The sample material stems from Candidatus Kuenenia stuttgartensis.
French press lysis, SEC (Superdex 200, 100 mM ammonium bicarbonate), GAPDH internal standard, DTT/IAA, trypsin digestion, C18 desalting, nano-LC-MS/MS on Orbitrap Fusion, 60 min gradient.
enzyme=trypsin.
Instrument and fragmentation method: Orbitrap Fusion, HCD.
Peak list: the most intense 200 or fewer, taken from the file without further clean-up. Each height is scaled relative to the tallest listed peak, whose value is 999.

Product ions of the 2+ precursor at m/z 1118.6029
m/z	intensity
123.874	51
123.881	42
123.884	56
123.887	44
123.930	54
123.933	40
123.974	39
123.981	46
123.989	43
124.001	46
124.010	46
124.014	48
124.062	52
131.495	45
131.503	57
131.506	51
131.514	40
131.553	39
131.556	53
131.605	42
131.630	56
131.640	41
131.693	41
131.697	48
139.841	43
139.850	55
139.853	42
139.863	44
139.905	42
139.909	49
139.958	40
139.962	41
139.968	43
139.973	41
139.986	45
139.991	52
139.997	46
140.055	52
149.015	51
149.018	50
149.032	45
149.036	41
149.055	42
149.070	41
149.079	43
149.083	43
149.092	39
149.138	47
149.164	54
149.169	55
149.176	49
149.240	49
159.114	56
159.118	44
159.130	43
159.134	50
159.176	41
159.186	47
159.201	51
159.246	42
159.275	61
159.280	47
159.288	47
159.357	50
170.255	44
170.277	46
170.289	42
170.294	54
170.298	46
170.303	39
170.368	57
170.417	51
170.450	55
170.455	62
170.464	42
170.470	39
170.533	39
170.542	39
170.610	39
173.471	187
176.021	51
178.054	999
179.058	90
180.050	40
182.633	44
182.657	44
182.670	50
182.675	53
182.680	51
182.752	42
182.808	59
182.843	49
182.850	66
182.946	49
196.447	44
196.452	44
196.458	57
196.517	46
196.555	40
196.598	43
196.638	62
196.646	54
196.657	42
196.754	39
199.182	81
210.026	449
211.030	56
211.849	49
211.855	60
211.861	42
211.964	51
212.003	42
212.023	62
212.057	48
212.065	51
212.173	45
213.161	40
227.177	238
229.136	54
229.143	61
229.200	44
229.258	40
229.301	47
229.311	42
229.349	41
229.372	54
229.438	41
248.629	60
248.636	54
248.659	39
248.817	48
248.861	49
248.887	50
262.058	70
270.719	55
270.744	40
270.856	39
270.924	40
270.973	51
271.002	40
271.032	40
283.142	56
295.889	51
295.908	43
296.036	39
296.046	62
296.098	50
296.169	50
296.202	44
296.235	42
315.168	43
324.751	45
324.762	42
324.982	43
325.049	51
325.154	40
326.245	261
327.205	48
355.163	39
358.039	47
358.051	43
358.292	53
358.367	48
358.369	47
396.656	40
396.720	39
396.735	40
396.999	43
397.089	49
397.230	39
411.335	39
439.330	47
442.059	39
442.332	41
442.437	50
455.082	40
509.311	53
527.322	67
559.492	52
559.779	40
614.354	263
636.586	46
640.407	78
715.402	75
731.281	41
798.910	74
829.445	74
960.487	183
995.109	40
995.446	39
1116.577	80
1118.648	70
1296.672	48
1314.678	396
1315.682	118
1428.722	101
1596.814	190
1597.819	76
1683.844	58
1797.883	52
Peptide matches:
1) IIVINSPANPTGVMNTPQELK | high, 99%
Molecular formula: C98H166N26O31S
Monoisotopic mass: 2235.1933 Da
Share of listed intensity explained: 22%
Backbone bonds with an ion: 12 of 20
Measured neutral mass: 2235.191 Da
Annotated peaks: 1314.678 -> y12 | 614.354 -> y5 | 326.245 -> b3 | 227.177 -> b2 | 1596.814 -> y15 | 960.487 -> y8 | 1315.682 -> y12 M+1 | 1428.722 -> y13 | 199.182 -> a2 | 1116.577 -> y10 | 640.407 -> b6 | 1597.819 -> y15 M+1 | 715.402 -> y6 | 829.445 -> y7 | 798.910 -> y15++ | 1683.844 -> y16 | 283.142 -> PAN internal | 1797.883 -> y17 | 1296.672 -> y12-H2O | 327.205 -> VIN internal | 439.330 -> b4 | 315.168 -> INS internal | 411.335 -> a4 | 355.163 -> PQE internal